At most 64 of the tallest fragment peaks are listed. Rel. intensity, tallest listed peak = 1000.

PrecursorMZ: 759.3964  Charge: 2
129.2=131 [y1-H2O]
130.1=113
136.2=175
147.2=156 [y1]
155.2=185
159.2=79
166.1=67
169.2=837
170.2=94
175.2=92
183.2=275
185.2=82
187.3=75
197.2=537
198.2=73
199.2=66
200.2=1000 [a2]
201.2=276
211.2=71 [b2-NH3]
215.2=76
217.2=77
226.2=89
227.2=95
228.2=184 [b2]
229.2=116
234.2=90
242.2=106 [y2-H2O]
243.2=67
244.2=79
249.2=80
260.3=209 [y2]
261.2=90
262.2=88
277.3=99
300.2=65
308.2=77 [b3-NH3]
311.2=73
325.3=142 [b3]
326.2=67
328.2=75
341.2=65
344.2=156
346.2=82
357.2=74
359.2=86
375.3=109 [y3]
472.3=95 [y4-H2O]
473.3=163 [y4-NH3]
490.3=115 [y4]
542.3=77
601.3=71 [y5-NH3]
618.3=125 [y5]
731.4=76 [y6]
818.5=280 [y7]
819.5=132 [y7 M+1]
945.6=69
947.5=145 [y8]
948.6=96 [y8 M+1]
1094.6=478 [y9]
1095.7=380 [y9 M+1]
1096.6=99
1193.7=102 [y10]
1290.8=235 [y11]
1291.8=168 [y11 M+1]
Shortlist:
  NLPVFESLQDDLK [high]
Molecular formula: C68H108N16O23
Monoisotopic mass: 1516.7773 Da
Matched intensity: 49%
Cleavages seen: 11 of 12
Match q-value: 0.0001
From protein: Apoptosis-inducing factor 1, mitochondrial (LOC412212, A0A7M7GQU6)
Taxon: Apis mellifera

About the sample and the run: This sample is of Apis mellifera origin. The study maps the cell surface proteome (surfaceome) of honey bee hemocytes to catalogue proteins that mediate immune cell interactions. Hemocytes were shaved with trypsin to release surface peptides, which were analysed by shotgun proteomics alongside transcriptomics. Sample conditions: material: hemocytes; extract: cell-surface tryptic shaving peptides. The proteins were cleaved with trypsin. Instrument used: Orbitrap Exploris 240. Fragmentation used: HCD. Fragment m/z values are accurate only to about 0.5.